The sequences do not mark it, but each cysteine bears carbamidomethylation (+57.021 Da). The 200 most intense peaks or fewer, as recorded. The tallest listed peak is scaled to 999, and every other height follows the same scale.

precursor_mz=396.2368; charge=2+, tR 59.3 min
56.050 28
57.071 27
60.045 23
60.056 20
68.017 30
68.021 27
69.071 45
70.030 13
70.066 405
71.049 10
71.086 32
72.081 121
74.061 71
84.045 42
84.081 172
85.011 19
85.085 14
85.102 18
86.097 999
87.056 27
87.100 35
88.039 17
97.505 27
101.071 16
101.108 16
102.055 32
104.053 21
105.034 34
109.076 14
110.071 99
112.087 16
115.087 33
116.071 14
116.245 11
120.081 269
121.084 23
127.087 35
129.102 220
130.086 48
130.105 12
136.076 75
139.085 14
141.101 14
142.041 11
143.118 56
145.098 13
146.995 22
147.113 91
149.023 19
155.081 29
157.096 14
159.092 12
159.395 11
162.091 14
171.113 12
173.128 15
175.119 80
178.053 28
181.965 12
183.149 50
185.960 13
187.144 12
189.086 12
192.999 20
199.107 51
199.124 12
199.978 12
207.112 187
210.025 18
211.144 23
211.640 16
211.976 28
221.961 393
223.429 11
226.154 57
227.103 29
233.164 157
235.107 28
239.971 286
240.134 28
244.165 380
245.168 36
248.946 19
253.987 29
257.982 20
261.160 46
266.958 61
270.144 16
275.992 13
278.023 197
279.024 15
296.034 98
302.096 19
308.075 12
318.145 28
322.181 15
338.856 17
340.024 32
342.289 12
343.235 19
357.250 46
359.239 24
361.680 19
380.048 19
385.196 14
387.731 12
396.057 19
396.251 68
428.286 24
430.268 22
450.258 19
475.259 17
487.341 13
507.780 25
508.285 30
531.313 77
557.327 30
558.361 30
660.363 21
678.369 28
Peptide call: IFTSVPK (firm)
Modifications: none; Error: +0.2 ppm; Intensity explained: 49%; Bond coverage: 5 of 6; Residues the ladder does not order: I1-F2
Fragment assignments: 147.113 (y1), 244.165 (y2), 343.235 (y3), 430.268 (y4), 531.313 (y5), 261.160 (b2), 129.102 (y1-H2O), 130.086 (y1-NH3), 226.154 (y2-H2O), 233.164 (a2), 189.086 (int(TS)), 60.045 (Imm-S), 70.066 (Imm-P), 72.081 (Imm-V), 74.061 (Imm-T), 84.081 (Imm-K-NH3), 86.097 (Imm-L/I), 101.108 (Imm-K), 120.081 (Imm-F), 85.085 (Imm-K-NH3 iso1), 87.100 (Imm-L/I iso1), 121.084 (Imm-F iso1), 130.105 (y1-H2O iso1), 245.168 (y2 iso1)

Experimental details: The study's record names Homo sapiens and Mus musculus. Digestion: trypsin. The instrument was Q Exactive.